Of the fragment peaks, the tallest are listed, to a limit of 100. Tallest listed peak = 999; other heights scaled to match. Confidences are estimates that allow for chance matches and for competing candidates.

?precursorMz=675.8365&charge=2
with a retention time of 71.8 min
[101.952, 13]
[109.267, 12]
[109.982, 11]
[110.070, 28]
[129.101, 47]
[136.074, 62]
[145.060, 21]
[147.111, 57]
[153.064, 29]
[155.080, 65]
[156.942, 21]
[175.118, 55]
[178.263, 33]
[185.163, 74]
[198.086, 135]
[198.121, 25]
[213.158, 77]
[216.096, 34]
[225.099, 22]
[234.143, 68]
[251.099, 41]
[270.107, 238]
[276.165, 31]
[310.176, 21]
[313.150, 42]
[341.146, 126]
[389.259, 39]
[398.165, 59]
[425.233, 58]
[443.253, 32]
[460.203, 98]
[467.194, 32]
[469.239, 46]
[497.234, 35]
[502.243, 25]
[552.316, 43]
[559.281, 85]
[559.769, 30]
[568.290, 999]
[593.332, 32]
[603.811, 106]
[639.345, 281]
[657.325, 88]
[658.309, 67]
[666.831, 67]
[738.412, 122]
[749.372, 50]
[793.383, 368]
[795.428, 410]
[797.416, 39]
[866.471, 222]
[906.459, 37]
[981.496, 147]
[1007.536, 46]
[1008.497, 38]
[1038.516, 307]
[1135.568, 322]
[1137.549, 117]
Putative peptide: GSAPGDAGVSYLTR 0.99
Modifications: none; Calculated monoisotopic mass: 1349.6575 Da; Error: +0.7 ppm; Intensity explained: 70%; Cleavages seen: 11 of 13; Peptide ends: one end was not made by the enzyme; Residues whose order the peaks leave open: G1-S2, Y11-L12
Identified fragments:
y11++	568.290
y7	795.428
y11	1135.568
y10	1038.516
y5	639.345
internal PGD	270.107
y8	866.471
y9	981.496
b3-H2O	198.086
internal APGD	341.146
y6	738.412
y12++	603.811
y11-H2O++	559.281
precursor-H2O++	666.831
internal PG	155.080
immonium Y	136.074
internal PGDAG	398.165
y1	175.118
y4	552.316
b4	313.150
internal PGDAGV	497.234
b3	216.096
b6-H2O	467.194
y2	276.165
y11-NH3++	559.769
b2	145.060

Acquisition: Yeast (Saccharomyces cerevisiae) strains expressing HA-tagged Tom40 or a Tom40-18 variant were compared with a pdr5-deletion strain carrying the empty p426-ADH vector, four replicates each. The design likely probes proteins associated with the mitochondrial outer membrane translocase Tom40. Experimental condition: organism: Saccharomyces cerevisiae. Proteolysis: trypsin. How were the ions fragmented? By HCD.